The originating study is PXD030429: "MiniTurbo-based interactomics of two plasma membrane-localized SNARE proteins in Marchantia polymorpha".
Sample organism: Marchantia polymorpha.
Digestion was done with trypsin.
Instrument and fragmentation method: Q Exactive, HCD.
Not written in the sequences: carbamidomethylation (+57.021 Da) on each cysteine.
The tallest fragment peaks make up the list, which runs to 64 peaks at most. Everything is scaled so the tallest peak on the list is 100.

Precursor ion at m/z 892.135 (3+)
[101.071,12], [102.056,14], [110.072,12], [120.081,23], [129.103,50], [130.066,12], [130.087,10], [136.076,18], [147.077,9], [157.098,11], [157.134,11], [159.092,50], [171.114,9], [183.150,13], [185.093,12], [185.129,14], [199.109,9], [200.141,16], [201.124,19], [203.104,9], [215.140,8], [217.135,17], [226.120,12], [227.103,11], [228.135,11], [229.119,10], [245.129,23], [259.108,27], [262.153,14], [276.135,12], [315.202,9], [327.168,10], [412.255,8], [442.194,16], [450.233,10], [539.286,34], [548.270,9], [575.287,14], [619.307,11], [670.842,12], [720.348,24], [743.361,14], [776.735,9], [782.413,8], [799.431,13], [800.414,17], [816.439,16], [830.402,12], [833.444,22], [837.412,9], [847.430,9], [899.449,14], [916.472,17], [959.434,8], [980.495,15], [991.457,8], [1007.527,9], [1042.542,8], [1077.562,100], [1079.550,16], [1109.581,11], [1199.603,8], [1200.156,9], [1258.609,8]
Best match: AKVELSSTPQTDINLPFITADASGAK
Conf.: probable, 90%
PTMs: none
Formula: C117H192N30O41
Bonds covered: 8 of 25
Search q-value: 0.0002
Order not fixed by the main ion series: A1-K2, V3-T8, P9-L15, D21-K26
Peak identities: 101.071 (immonium Q); 102.056 (immonium E); 120.081 (immonium F); 129.103 (y1-18); 130.087 (y1-17); 200.141 (b2); 201.124 (y2-17); 327.168 (internal TPQ); 442.194 (internal PQTD); 539.286 (y11(2+)); 548.270 (y6); 619.307 (y7); 720.348 (y8); 799.431 (b15(2+)); 816.439 (b8); 833.444 (y9); 980.495 (y10); 1077.562 (y11)